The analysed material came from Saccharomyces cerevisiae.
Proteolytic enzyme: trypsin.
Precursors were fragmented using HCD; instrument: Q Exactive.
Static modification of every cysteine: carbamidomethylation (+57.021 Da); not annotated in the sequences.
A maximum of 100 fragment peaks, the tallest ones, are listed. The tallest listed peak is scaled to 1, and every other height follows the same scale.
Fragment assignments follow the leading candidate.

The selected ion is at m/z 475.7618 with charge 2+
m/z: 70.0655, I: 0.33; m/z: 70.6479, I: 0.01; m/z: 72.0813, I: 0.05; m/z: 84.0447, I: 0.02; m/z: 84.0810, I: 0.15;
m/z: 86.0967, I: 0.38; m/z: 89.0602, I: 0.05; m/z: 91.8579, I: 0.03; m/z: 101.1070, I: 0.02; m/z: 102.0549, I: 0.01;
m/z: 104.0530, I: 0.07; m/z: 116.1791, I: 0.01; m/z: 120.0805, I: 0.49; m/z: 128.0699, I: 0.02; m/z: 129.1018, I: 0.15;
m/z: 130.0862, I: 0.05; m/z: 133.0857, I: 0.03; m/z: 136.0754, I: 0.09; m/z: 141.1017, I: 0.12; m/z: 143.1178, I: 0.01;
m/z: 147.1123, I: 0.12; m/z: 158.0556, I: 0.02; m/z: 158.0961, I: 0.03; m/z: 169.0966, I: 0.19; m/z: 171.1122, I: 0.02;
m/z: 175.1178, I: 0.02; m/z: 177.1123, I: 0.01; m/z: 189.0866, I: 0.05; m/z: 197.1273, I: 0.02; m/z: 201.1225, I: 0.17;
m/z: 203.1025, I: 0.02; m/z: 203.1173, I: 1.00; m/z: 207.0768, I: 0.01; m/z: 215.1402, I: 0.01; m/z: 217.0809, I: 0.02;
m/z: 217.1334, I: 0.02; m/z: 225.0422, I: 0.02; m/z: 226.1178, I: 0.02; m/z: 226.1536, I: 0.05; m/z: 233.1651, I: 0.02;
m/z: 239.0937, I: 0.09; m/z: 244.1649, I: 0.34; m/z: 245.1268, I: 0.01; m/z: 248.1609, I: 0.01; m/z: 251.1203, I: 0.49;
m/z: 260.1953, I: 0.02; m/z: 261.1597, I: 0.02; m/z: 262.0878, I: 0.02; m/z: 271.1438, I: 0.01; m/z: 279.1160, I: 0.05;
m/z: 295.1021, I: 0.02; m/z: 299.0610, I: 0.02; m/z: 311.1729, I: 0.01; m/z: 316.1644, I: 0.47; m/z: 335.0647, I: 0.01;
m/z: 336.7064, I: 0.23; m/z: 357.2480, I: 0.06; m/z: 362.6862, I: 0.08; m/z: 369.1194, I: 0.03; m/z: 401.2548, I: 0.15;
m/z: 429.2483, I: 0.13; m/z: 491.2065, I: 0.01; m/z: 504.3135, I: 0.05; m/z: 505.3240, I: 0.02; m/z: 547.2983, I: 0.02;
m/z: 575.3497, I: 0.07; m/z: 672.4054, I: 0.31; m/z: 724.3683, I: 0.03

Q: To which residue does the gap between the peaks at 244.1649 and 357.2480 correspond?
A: For a gap of 113.0831, the match is leucine or isoleucine (L/I), with residue mass 113.0841.

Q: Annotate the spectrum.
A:
147.1123	y1 +K
244.1649	y2 +P
357.2480	y3 +L
504.3135	y4 +F
575.3497	y5 +A
672.4054	y6 +P
336.7064	y6^2+
279.1160	b2 +FM
129.1018	y1-H2O
130.0862	y1-NH3
226.1536	y2-H2O
251.1203	a2
141.1017	int PA-CO
169.0966	int PA
233.1651	int FL-CO
261.1597	int FL
316.1644	int PAF
429.2483	int PAFL
70.0655	P immonium
84.0810	K-NH3 immonium
86.0967	L/I immonium
101.1070	K immonium
104.0530	M immonium
120.0805	F immonium

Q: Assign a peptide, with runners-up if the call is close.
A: FMPAFLPK
Confidence: 99%